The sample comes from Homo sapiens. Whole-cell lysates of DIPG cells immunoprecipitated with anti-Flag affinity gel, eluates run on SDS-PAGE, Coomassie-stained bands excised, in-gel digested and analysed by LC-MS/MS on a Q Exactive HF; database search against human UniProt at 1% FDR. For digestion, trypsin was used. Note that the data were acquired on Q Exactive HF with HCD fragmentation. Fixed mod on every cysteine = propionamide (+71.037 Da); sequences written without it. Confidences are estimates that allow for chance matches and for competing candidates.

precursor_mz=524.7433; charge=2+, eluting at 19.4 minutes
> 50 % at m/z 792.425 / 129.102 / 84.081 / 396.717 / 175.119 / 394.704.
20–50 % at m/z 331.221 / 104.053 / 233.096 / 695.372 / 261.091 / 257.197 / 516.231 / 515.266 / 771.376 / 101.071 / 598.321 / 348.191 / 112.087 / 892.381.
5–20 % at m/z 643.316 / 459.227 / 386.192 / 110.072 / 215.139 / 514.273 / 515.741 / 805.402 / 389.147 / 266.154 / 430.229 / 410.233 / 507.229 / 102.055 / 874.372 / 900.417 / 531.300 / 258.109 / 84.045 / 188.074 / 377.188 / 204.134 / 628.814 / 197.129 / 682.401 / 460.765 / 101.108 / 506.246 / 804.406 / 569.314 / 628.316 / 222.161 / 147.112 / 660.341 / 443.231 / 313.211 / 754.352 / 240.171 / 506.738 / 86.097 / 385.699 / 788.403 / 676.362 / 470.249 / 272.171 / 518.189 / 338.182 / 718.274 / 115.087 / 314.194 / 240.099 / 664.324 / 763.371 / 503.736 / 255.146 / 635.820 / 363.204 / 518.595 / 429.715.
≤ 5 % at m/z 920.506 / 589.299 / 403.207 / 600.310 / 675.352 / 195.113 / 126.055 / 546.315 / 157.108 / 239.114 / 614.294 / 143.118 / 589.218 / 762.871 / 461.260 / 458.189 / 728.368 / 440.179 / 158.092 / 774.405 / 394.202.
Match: MEQEAERR
Chance of being right: 99%
Error: -4.5 ppm
Backbone bonds with an ion: 6 of 7
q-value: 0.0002
Protein: RNA-binding protein 25 (RBM25, P49756)
Taxon: Homo sapiens
What each peak is: 175.119 [y1]; 331.221 [y2]; 531.300 [y4]; 266.154 [y4(2+)]; 660.341 [y5]; 788.403 [y6]; 394.704 [y6(2+)]; 459.227 [y7(2+)]; 261.091 [b2]; 389.147 [b3]; 518.189 [b4]; 718.274 [b6]; 874.372 [b7]; 157.108 [y1-18]; 158.092 [y1-17]; 313.211 [y2-18]; 314.194 [y2-17]; 443.231 [y3-17]; 514.273 [y4-17]; 643.316 [y5-17]; 771.376 [y6-17]; 385.699 [y6-18(2+)]; 386.192 [y6-17(2+)]; 900.417 [y7-17]; 233.096 [a2]; 515.741 [prec-18(2+)]; 516.231 [prec-17(2+)]; 458.189 [EQEA internal]; 84.045 [imm E-18]; 101.071 [imm Q]; 102.055 [imm E]; 104.053 [imm M]; 112.087 [imm R-17]